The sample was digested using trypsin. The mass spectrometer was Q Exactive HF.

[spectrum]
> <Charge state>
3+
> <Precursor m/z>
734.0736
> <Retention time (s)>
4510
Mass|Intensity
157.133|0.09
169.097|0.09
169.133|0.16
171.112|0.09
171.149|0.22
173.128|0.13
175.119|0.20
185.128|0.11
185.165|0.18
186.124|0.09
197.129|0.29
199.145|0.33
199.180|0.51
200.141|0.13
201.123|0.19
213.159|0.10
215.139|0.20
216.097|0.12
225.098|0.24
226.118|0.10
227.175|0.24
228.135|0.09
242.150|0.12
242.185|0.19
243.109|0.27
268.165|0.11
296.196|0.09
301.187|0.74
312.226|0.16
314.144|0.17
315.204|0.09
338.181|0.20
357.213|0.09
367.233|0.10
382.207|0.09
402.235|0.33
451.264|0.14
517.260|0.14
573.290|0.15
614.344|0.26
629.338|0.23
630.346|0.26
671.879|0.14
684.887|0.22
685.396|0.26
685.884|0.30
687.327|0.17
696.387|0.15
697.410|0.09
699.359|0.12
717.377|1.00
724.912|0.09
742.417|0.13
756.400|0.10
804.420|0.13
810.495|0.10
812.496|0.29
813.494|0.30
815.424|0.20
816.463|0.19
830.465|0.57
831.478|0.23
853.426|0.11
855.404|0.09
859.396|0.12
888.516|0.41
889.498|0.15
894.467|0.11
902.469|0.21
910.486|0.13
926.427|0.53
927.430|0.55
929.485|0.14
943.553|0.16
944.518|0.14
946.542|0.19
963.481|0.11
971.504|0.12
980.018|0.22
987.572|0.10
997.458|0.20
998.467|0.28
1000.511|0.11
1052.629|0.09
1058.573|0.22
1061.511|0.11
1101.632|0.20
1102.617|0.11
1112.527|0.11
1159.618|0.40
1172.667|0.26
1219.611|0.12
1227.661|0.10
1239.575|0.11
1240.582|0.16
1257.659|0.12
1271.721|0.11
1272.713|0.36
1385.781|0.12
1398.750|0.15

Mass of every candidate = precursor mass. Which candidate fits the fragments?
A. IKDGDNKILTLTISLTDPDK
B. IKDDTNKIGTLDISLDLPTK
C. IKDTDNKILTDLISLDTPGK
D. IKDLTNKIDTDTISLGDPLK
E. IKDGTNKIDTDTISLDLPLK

C, i.e. IKDTDNKILTDLISLDTPGK. b and y ions that find a matching peak: 4 for A, 8 for B, 21 for C, 11 for D and 3 for E.

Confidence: firm
Peaks accounted for: {"186.12": "y2-H2O", "242.19": "b2", "301.19": "y3", "357.21": "b3", "402.24": "y4", "517.26": "y5", "573.29": "b5", "629.34": "b11^2+", "630.35": "y6", "684.89": "y13-NH3^2+", "685.88": "b12^2+", "687.33": "b6", "699.36": "y7-H2O", "717.38": "y7", "742.42": "b13^2+", "815.42": "b7", "830.47": "y8", "910.49": "b8-H2O", "943.55": "y9", "971.50": "y18-NH3^2+", "980.02": "y18^2+", "1058.57": "y10", "1159.62": "y11", "1257.66": "b11", "1272.71": "y12", "1385.78": "y13"}
Likely co-fragmented peptide: VPVANVSVVDLTVR, charge 2, m/z 734.43; its peaks: y1 175.12, b2 197.13, b3 296.20, b4 367.23, y8 888.52, y10 1101.63, y11 1172.67